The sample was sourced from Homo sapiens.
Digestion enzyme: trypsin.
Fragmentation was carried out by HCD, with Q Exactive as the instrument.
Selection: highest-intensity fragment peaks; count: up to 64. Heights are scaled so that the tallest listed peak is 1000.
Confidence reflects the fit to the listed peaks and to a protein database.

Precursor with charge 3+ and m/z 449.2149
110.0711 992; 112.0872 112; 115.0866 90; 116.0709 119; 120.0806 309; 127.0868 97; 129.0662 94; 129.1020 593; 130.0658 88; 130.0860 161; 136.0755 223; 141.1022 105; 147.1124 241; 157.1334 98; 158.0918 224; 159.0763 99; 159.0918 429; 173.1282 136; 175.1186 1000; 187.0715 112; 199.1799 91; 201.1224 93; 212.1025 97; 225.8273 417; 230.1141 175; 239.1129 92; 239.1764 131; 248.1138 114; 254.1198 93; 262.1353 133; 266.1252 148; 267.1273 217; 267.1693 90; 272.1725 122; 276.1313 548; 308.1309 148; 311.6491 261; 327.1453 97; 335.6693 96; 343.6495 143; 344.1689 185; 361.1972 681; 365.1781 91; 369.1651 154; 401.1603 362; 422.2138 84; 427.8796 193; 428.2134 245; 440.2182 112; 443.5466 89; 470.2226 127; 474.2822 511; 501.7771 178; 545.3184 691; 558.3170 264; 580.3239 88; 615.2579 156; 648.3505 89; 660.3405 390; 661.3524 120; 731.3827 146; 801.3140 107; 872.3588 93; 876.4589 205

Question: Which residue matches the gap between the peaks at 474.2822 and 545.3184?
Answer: The match is alanine (A): gap 71.0362, residue mass 71.0371.

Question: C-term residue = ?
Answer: Arginine [R].

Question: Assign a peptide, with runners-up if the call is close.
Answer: GAHTTM[Oxidation]ADALWR
Probability: 0.99

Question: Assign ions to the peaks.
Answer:
175.1186  y1
110.0711  H immonium
545.3184  y4
361.1972  y2
474.2822  y3
159.0918  W immonium
660.3405  y5
401.1603  b8 2+
428.2134  prec-CH4SO 3+ isotope
158.0918  y1-NH3
427.8796  prec-CH4SO 3+
344.1689  y2-NH3
615.2579  b6
308.1309  b6 2+
266.1252  b3
731.3827  y6
343.6495  b7 2+
248.1138  b3-H2O
112.0872  R-NH3 immonium
187.0715  int AD
801.3140  b8
159.0763  int AD-CO
129.0662  b2
872.3588  b9
239.1129  int HT
443.5466  prec-NH3 3+

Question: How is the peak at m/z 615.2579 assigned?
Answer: The peak at m/z 615.2579 is the ion b6, which here means the first 6 residues (GAHTTM), charge 1+.

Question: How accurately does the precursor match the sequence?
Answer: Theoretical m/z 449.2154; mass error -1.2 ppm.